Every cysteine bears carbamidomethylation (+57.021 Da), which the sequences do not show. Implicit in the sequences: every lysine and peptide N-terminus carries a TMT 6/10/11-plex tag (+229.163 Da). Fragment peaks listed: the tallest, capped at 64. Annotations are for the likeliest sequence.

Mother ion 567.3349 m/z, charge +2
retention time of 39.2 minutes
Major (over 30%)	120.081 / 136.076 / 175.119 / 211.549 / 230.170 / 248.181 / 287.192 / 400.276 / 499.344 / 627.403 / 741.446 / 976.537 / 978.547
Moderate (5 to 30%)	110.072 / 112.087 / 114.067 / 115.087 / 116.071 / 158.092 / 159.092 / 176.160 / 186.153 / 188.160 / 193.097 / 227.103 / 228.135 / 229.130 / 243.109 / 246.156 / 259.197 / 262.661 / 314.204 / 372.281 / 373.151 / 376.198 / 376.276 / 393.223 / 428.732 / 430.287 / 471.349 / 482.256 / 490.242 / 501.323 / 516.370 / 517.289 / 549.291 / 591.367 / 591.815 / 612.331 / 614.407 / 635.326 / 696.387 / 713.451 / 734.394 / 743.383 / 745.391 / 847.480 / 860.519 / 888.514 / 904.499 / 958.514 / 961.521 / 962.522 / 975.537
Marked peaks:
y1 175.119
F immonium 120.081
b5 741.446
tag ion 230.170
b3 499.344
b2 400.276
b4 627.403
b1 287.192
y1-NH3 158.092
a2 372.281
R-NH3 immonium 112.087
y2-NH3 229.130
b6 888.514
y6 734.394
a3 471.349
y4-NH3 490.242
internal-QN 243.109
a5 713.451
y2 246.156
a6 860.519
y3-NH3 376.198
y5 635.326
internal-VQ 228.135
y7 847.480
y3 393.223
a1 259.197
Possible peptides:
1. GLVQNFAR: 99%
Formula: C48[13C]4H85N14[15N]O13
Calculated monoisotopic mass: 1132.6556 Da
Explained intensity: 58%
Protein match: Iron deficiency-induced protein A (idiA, Q31L64)
Protein's organism: Synechococcus elongatus

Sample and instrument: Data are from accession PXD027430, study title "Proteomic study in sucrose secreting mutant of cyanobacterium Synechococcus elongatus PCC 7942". Sample source (organism): Synechococcus elongatus PCC 7942 = FACHB-805. Sample details: strain: PCC 7942. Protease for the digest: trypsin. The spectra were recorded on Q Exactive HF.